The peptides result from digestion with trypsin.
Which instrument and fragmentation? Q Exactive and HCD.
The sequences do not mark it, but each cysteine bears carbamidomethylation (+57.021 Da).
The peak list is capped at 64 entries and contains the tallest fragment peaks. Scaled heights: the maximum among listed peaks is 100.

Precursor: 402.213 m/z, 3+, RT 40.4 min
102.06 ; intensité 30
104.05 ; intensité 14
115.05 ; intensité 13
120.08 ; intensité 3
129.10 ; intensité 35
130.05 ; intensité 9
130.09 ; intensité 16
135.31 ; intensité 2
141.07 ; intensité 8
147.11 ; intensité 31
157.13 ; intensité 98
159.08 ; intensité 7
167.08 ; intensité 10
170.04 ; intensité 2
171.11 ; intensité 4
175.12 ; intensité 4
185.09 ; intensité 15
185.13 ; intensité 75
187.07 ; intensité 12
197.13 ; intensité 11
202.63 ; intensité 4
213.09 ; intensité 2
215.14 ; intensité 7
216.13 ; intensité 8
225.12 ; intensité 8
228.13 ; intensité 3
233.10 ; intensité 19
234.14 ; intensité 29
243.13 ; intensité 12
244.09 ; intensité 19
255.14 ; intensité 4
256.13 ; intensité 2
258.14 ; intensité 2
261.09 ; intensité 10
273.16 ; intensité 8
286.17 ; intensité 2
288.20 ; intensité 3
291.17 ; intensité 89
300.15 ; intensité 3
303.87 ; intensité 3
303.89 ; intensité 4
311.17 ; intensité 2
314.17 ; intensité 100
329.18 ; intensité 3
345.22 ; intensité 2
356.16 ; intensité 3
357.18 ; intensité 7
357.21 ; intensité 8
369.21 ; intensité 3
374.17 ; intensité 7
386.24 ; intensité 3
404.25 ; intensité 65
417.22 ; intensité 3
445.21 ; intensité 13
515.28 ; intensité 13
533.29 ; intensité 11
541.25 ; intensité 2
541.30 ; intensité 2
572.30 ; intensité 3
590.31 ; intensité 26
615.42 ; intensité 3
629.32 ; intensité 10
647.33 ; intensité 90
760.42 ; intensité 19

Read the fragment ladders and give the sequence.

The precursor ion at m/z 402.213 carries charge 3+, so its neutral mass is 1203.617 Da.

The y-ion series, read from the C-terminus, with a start of 19.018 (water plus a proton):
y1 147.11: +128.09 = K
y2 234.14: +87.03 = S
y3 291.17: +57.03 = G
y4 404.25: +113.08 = L/I
y5 533.29: +129.04 = E
y6 590.31: +57.02 = G
y7 647.33: +57.02 = G
y8 760.42: +113.09 = L/I
From the end of the y ladder to the whole peptide (MH+): 444.20 = an unassigned stretch

b ions: N-terminus first, starting mass one proton (1.007):
b2 185.13: +184.12 = a gap that may be A + L/I (this step gives no order)
b3 314.17: +129.04 = E
b4 445.21: +131.04 = M

Sequence with mass gaps: <184.12>EMLGGELGSK. Each L may be isoleucine.

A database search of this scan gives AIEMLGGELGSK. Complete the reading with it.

AI weighs 184.121, for the gap of 184.12.
Total: 1203.617 Da calculated, 1203.617 Da from the precursor.

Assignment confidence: secure
Ions assigned:
b3	314.17
a2	157.13
y7	647.33
y3	291.17
b2	185.13
y4	404.25
y1-H2O	129.10
y1	147.11
Imm-E	102.06
y2	234.14
y6	590.31
int. GGE	244.09
int. EM-CO	233.10
y8	760.42
y1-NH3	130.09
Imm-M	104.05
int. GG	115.05
b4	445.21
y5-H2O	515.28
int. GE	187.07
int. IE	243.13
y5	533.29
int. EM	261.09
y7-H2O	629.32
int. IE-H2O	225.12
y2-H2O	216.13
y3-H2O	273.16
int. LGGE	357.18
int. GE-CO	159.08
int. IE-CO	215.14
int. IEM	374.17
y4(2+)	202.63
int. LG	171.11
int. LGG	228.13
a4	417.22
y6-H2O	572.30
int. IEM-H2O	356.16
y4-H2O	386.24
int. GEL	300.15
y5-H2O(2+)	258.14
a3	286.17